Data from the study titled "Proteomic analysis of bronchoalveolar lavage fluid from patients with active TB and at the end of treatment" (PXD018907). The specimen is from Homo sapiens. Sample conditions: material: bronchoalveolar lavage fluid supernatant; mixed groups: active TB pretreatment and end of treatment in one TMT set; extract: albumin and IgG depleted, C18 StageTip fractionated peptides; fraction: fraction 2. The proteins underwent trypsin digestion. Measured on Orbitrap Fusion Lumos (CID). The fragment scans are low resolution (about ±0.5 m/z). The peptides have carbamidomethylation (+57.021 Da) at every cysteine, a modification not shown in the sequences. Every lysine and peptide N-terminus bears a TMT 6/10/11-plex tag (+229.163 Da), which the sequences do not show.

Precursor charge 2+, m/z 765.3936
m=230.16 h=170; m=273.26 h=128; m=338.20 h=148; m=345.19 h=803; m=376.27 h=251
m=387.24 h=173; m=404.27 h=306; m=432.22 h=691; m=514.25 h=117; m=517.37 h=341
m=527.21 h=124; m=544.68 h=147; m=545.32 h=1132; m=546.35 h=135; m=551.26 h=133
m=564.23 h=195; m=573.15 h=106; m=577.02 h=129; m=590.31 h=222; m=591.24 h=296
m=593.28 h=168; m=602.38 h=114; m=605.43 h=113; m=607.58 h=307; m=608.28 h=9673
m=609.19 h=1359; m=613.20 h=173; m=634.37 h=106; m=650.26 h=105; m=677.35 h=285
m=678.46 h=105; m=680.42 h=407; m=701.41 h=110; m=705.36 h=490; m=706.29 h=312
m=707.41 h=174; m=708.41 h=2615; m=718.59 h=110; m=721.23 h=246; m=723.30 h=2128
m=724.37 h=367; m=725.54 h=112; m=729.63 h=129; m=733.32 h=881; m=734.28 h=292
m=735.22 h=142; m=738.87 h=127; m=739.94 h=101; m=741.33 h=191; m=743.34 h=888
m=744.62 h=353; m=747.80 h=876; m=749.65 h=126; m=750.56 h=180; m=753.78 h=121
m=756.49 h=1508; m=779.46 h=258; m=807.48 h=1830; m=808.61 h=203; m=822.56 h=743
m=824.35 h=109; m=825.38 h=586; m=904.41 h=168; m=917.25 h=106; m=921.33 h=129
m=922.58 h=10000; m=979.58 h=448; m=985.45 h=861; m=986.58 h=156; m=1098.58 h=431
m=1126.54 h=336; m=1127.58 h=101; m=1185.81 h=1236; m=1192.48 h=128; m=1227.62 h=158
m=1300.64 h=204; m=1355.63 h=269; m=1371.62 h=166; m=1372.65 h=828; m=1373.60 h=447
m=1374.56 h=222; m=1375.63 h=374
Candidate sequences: {"DSLYVN[Deamidated]GFTQR": "almost certain, 99%"}
Theoretical neutral mass: 1528.7725 Da; Mass error: +0.1 ppm; Explained intensity: 72%; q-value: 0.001
Assigned peaks: 608.28 y5; 723.30 y6 +N[Deamidated]; 822.56 y7 +V; 985.45 y8 +Y; 345.19 b1 +D; 432.22 b2 +S; 545.32 b3 +L; 708.41 b4 +Y; 807.48 b5 +V; 922.58 b6 +N[Deamidated]; 979.58 b7 +G; 1126.54 b8 +F; 1355.63 b10 +TQ; 590.31 y5-H2O; 591.24 y5-NH3; 705.36 y6-H2O; 517.37 a3; 680.42 a4; 779.46 a5; 756.49 p-H2O^2; 546.35 b3+i; 609.19 y5+i; 724.37 y6+i; 808.61 b5+i; 986.58 y8+i; 1127.58 b8+i